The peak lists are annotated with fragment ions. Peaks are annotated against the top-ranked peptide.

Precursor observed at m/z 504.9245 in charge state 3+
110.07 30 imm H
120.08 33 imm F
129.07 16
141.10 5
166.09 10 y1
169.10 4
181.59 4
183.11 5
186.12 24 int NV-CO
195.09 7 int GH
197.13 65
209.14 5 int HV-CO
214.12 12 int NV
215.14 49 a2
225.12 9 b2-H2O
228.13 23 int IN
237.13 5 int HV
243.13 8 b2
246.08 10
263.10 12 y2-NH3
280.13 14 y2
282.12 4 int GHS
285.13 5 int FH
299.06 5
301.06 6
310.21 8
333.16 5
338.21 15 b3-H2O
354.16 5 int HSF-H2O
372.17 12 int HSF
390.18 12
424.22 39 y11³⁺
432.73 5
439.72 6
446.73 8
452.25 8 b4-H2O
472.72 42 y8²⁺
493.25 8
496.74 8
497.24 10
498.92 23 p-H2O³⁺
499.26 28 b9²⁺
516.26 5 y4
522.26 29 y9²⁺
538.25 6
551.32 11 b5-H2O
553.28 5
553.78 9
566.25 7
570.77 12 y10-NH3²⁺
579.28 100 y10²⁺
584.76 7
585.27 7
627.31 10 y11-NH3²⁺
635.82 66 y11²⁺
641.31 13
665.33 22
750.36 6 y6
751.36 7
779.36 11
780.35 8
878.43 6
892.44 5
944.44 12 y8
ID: EIINVGHSFHVNF (prob. 99%)
Mods: none
Chemical formula: C70H101N19O19
Calculated mass: 1511.7521 Da
Explained intensity: 69%
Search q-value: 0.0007
From protein: Carbonic anhydrase 1 (CA1, P00915)
Location: 59-71
Precursor neutral mass: 1511.752 Da
Peptide ends: one end was not made by the enzyme
Order not fixed by the main ion series: E1-I2, G6-H7, S8-F9, H10-V11

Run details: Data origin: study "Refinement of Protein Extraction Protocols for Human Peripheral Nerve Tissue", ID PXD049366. The sample derives from Homo sapiens. Experimental condition: material: sural nerve tissue, fresh frozen; extract: RIPA buffer then 8 M urea, Bullet Blender; dose: 10000 µg tissue. Digestion of the proteins employed trypsin. Peptides were fragmented with HCD and the spectra were recorded on Orbitrap Eclipse.